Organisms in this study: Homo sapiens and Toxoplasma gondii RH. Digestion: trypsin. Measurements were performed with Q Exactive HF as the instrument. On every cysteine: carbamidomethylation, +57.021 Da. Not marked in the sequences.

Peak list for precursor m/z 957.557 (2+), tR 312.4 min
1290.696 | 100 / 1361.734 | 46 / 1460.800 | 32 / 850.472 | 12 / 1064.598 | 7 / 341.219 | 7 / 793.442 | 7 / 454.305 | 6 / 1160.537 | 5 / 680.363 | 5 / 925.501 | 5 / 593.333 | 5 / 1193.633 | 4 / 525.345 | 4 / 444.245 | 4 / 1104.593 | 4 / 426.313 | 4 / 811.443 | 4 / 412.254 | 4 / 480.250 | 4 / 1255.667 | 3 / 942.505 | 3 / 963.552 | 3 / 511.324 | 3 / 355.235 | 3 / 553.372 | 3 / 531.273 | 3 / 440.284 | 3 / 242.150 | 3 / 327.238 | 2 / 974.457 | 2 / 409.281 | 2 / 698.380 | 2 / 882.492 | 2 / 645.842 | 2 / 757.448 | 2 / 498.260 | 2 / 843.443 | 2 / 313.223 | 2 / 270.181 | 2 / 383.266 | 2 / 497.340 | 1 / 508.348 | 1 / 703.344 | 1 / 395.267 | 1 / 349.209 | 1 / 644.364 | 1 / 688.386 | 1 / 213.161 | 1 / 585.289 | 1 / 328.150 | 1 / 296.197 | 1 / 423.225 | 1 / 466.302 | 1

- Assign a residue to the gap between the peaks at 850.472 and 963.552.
  A residue mass of 113.084, that of leucine or isoleucine (L/I), matches the observed gap of 113.080.

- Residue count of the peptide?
  Peptide length = 19 residues.

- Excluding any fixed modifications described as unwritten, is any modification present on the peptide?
  No.

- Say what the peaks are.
  213.161 b2+, 242.150 internal-LAG, 270.181 internal-GLV, 313.223 a4+, 328.150 internal-PET, 341.219 b4+, 349.209 y3+, 355.235 internal-LAGL, 454.305 b5+, 480.250 y4+, 553.372 b6+, 585.289 internal-PETLGS, 593.333 y5+, 645.842 y12++, 793.442 y7+, 850.472 y8+, 963.552 y9+, 1064.598 y10+, 1193.633 y11+, 1290.696 y12+, 1361.734 y13+, 1460.800 y14+

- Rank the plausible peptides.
  VLAGLVAPETLGSLLMTTK
Confidence: confident

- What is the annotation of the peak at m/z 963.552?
  The peak at m/z 963.552 is assigned to y9+, which represents the last 9 residues (LGSLLMTTK), charge 1+.

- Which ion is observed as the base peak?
  You are looking at y12+ at m/z 1290.696, which corresponds to the last 12 residues (PETLGSLLMTTK), charge 1+.

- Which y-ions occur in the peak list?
  y3, y4, y5, y7, y8, y9, y10, y11, y12, y13 and y14.

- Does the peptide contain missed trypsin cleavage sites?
  No, none.